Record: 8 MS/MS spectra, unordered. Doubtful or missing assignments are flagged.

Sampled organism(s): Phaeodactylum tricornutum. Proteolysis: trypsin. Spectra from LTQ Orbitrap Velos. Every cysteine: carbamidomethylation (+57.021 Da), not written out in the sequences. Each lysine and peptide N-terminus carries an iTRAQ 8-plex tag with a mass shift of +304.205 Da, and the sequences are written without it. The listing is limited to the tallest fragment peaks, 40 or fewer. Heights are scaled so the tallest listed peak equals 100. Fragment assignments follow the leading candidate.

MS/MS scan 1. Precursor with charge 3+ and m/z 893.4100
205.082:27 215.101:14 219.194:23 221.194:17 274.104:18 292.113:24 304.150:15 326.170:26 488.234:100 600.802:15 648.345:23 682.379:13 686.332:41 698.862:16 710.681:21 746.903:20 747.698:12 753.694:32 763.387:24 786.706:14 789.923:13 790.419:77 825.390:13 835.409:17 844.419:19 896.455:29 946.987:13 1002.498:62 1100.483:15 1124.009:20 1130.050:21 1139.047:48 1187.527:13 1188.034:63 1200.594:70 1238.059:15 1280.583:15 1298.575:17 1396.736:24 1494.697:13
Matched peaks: 205.082: y2 +DA | 304.150: y3 +V | 648.345: b3 +EDV | 682.379: b7^2 | 746.903: b8^2 +E | 790.419: b9^2 +S | 896.455: b11^2 +PD | 946.987: b12^2 +T | 1188.034: b16^2 | 1139.047: b16-98^2
Ranking:
1. EDVPAKDESPDTS(+79.97)DAEVDA | 75%
2. EDVPAKDESPDT(+79.97)SDAEVDA | 10%
The site of the modification is ambiguous.

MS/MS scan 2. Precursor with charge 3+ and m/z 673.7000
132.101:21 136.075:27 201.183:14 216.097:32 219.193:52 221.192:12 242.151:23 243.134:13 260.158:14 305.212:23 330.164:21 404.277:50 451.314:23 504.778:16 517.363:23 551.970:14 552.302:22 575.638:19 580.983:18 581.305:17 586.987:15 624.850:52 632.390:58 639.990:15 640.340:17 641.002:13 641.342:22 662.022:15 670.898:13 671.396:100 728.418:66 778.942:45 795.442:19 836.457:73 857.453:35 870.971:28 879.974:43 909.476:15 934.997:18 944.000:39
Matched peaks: 132.101: y1 +L | 260.158: y2 +Q | 404.277: b1 +V | 517.363: b2 +L | 632.390: b3 +D | 795.442: b4 +Y | 671.396: b6^2 +NK | 728.418: b7^2 +N | 778.942: b8^2 +T | 836.457: b9^2 +D | 879.974: b10^2 +S | 944.000: b11^2 +Q | 243.134: y2-17 | 330.164: y3-17 | 870.971: b10-18^2 | 934.997: b11-18^2 | 216.097: int. NT | 136.075: imm. Y | 305.212: intact tag
Ranking:
1. VLDYNKNTDSQL at M+1 | 99%
Share of listed intensity explained: 62%
Bond coverage: 10 of 11
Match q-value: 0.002

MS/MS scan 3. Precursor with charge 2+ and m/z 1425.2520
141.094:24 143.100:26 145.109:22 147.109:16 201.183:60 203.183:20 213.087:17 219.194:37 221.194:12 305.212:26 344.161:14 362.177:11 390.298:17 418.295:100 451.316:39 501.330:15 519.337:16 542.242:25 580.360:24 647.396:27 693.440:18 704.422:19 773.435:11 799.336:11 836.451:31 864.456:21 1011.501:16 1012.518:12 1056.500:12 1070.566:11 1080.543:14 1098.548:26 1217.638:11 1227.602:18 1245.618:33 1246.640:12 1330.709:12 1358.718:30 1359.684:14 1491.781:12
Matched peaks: 451.316: y1 +K | 580.360: y2 +E | 693.440: y3 +I | 1491.781: y10 | 418.295: b1 +L | 519.337: b2 +T | 647.396: b3 +Q | 704.422: b4 +G | 864.456: b5 +C | 1098.548: b7 +FS | 1245.618: b8 +F | 1358.718: b9 +L | 501.330: b2-18 | 1080.543: b7-18 | 1227.602: b8-18 | 390.298: a1 | 836.451: a5 | 1330.709: a9 | 213.087: int. PD | 542.242: int. PDLTD | 305.212: intact tag
Ranking:
1. LTQGCFSFLPDLTDQQ(+0.98)IEK | 40%
2. LTQGCFSFLPDLTDQ(+0.98)QIEK | 35%
3. LTQGCFSFLPDLTDQQIEK at M+1 | 10%
The extra dalton could be deamidation or an isotope peak.

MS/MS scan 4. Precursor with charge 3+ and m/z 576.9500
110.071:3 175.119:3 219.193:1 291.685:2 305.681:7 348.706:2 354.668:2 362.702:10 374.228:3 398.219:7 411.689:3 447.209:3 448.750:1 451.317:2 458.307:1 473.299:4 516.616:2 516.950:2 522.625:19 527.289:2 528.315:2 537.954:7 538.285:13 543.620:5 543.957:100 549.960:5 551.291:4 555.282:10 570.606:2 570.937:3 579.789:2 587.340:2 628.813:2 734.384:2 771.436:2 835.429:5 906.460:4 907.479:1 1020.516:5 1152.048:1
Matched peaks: 175.119: y1 +R | 458.307: y4 +ALV | 587.340: y5 +E | 734.384: y6 +M(+15.99) | 835.429: y7 +T | 906.460: y8 +A | 1020.516: y9 +N | 628.813: y11^2 +VH | 354.668: b3^2 +S(+79.97)VH | 411.689: b4^2 +N | 447.209: b5^2 +A | 473.299: b2-98 | 305.681: b3-98^2 | 362.702: b4-98^2 | 398.219: b5-98^2 | 448.750: b6-98^2 | 543.957: precursor-98^3 | 555.282: precursor-64^3 | 570.606: precursor-18^3 | 570.937: precursor-17^3 | 110.071: imm. H
Ranking:
1. S(+79.97)VHNATM(+15.99)EALVR at M+1 | 99%
Share of listed intensity explained: 70%
Bond coverage: 8 of 11
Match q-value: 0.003

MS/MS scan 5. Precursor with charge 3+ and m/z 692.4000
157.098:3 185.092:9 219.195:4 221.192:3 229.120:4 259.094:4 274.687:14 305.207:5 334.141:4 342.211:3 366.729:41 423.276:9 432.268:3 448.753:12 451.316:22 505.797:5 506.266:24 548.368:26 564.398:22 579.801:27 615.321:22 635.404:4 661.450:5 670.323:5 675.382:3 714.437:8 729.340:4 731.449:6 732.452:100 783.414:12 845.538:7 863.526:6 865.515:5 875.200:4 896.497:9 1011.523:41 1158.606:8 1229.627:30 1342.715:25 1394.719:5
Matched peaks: 451.316: y1 +K | 548.368: y2 +P | 274.687: y2^2 | 635.404: y3 +S | 732.452: y4 +P | 366.729: y4^2 | 845.538: y5 +L | 423.276: y5^2 | 783.414: b4 | 896.497: b5 +L | 1011.523: b6 +D | 1229.627: b8 +FA | 1342.715: b9 +L | 714.437: y4-18 | 157.098: int. PS-28 | 185.092: int. PS
Ranking:
1. DSYLLDFALPSPK at M+1 | 99%
Share of listed intensity explained: 65%
Bond coverage: 8 of 12
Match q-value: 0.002

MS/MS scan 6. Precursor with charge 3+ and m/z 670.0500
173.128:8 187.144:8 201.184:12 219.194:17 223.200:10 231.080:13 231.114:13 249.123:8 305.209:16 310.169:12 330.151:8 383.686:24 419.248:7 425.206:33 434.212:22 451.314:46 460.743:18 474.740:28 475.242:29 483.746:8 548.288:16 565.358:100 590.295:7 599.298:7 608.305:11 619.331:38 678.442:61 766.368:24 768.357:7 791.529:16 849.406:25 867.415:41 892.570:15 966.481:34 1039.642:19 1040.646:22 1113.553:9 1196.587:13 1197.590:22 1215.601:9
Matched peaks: 451.314: y1 +K | 565.358: y2 +N | 678.442: y3 +L | 791.529: y4 +L | 892.570: y5 +T | 1039.642: y6 +F | 419.248: b1 +N | 548.288: b2 +E | 619.331: b3 +A | 766.368: b4 +M(+15.99) | 867.415: b5 +T | 966.481: b6 +V | 1113.553: b7 +F | 849.406: b5-18 | 1196.587: b8-18 | 249.123: int. FT | 305.209: intact tag | 1040.646: y6+i | 1197.590: b8-18+i
Ranking:
1. NEAM(+15.99)TVFTLLNK at M+3 | 99%
Share of listed intensity explained: 64%
Bond coverage: 11 of 11

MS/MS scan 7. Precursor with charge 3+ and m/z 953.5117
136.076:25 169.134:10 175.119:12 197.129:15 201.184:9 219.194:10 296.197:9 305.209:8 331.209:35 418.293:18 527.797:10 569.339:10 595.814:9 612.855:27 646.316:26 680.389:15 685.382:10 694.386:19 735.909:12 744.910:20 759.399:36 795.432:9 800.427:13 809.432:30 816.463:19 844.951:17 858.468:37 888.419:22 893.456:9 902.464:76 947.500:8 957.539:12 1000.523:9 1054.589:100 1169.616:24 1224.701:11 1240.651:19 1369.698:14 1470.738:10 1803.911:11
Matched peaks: 175.119: y1 +R | 331.209: y3 +GV | 646.316: y6 +AED | 759.399: y7 +I | 858.468: y8 +V | 957.539: y9 +V | 1054.589: y10 +P | 527.797: y10^2 | 1169.616: y11 +D | 1240.651: y12 +A | 1369.698: y13 +E | 1470.738: y14 +T | 418.293: b1 +L | 569.339: b7^2 | 1224.701: b8 +S | 612.855: b8^2 | 694.386: b9^2 +Y | 744.910: b10^2 +T | 809.432: b11^2 +E | 844.951: b12^2 +A | 1803.911: b13 +D | 902.464: b13^2 | 1000.523: b15^2 +PV | 685.382: b9-18^2 | 735.909: b10-18^2 | 800.427: b11-18^2 | 893.456: b13-18^2 | 947.500: precursor-17^3 | 169.134: int. VP-28 | 197.129: int. VP | 296.197: int. PVV | 136.076: imm. Y
Ranking:
1. LRVPFYGSYTEADPVVIAEDGVR at M+1 | 99%
Share of listed intensity explained: 87%
Bond coverage: 14 of 22
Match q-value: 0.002

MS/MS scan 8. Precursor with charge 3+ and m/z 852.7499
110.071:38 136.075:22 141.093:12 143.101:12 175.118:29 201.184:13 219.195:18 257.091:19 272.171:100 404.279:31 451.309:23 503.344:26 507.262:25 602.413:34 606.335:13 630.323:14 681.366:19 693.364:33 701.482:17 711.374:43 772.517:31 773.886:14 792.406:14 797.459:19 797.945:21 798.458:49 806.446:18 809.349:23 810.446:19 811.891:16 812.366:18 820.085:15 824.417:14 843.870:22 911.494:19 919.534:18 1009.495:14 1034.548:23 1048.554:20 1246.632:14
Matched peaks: 175.118: y1 +R | 272.171: y2 +P | 809.349: y7 | 507.262: b2 +SD | 606.335: b3 +V | 693.364: b4 +S | 806.446: b5 +L | 919.534: b6 +L | 1034.548: b7 +D | 773.886: b11^2 | 824.417: b12^2 +T | 711.374: y7-98 | 810.446: y8-98 | 911.494: y9-98 | 1048.554: y10-98 | 1246.632: b9-64 | 110.071: imm. H
Ranking:
1. SDVSLLDM(+15.99)EVHTVPVSSS(+79.97)PR at M+1 | 75%
2. SDVSLLDM(+15.99)EVHTVPVS(+79.97)SSPR at M+1 | 10%
3. SDVSLLDM(+15.99)EVHTVPVSS(+79.97)SPR at M+1 | 10%
The site of the modification is ambiguous.